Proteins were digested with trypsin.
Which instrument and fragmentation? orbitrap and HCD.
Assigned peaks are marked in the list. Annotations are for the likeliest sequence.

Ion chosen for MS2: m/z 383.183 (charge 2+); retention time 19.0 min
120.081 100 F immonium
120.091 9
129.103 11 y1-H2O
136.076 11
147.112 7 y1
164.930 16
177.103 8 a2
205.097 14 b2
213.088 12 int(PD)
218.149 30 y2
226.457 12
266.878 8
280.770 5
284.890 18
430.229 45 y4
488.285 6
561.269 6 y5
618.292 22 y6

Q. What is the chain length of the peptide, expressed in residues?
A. Number of residues: 7.

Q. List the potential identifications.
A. FGMPDAK
Assignment confidence: confident

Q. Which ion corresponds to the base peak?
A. Peak m/z 120.081 -> F immonium: the immonium ion of phenylalanine.

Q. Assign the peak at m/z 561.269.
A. The signal at m/z 561.269 corresponds to y5, namely the last 5 residues (MPDAK), charge 1+.